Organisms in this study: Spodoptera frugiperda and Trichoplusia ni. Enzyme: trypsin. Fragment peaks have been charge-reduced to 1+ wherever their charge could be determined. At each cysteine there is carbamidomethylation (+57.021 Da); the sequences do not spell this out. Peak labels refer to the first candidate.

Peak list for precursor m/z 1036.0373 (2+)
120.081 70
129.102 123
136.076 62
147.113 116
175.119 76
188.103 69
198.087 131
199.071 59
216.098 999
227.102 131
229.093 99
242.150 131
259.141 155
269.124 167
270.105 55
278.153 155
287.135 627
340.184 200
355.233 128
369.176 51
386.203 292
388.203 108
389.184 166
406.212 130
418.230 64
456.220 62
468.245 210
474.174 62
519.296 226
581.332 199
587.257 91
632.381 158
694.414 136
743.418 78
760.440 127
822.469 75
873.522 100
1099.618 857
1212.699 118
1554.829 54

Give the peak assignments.
y1 147.113; y2 278.153; y3 406.212; y4 519.296; y5 632.381; y6 760.440; y7 873.522; y9 1099.618; y10 1212.699; y13 1554.829; b2 216.098; b3 287.135; b4 386.203; y1-H2O 129.102; y3-H2O 388.203; y3-NH3 389.184; y6-NH3 743.418; b2-H2O 198.087; b2-NH3 199.071; b3-H2O 269.124; b3-NH3 270.105; b4-NH3 369.176; a2 188.103; a3 259.141; PE internal 227.102; NN internal 229.093; IQ internal 242.150; LPE internal 340.184; IQL internal 355.233; NNNL internal 456.220; PEIQ internal 468.245; MNNN internal 474.174; PEIQL internal 581.332; PEIQLL internal 694.414

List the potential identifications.
NTAVMNNNLPEIQLLQMK
Estimated confidence: 99%
Alternative assignments: n/a

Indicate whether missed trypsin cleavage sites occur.
Zero missed sites.

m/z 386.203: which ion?
The ion at m/z 386.203 is b4, corresponding to the first 4 residues (NTAV), charge 1+.

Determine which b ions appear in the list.
b2, b3 and b4.

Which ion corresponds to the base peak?
The peak at m/z 216.098 is assigned to b2, which represents the first 2 residues (NT), charge 1+.